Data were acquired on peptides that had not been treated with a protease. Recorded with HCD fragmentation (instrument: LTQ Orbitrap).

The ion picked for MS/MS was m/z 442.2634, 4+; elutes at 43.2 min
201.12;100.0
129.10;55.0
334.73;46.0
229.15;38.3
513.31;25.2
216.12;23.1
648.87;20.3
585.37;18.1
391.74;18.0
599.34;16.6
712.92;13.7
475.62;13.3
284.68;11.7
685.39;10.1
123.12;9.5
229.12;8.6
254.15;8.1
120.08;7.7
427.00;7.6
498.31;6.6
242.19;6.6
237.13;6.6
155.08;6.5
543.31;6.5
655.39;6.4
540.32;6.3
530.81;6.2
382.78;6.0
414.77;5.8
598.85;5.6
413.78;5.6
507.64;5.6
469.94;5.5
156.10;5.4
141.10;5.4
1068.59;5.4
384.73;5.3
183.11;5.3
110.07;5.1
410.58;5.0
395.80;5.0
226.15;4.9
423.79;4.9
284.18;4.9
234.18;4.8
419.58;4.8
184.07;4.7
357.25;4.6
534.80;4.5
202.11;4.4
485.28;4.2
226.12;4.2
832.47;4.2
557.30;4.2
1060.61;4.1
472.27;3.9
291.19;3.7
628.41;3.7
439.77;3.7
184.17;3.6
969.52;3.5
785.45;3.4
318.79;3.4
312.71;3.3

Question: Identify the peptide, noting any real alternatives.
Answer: DIIKVHFKNKADKPL
Reliability: 99%
Competing matches: nothing close

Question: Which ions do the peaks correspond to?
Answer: 229.15 [y2], 357.25 [y3], 472.27 [y4], 543.31 [y5], 785.45 [y7], 1060.61 [y9], 530.81 [y9^2], 599.34 [y10^2], 648.87 [y11^2], 712.92 [y12^2], 475.62 [y12^3], 229.12 [b2], 201.12 [a2], 226.15 [int KP], 237.13 [int VH], 242.19 [int IK], 110.07 [immonium H], 120.08 [immonium F]

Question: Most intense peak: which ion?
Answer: Assignment for m/z 201.12: a2, i.e. the first 2 residues (DI), charge 1+, minus CO.

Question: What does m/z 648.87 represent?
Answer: Ion: y11^2. m/z: 648.87. Corresponds to the last 11 residues (VHFKNKADKPL), charge 2+.

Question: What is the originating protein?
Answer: Coagulation factor V (F5, P12259), residues 96 to 110.

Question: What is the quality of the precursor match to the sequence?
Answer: With a calculated m/z of 442.2635, the error comes to -0.3 ppm.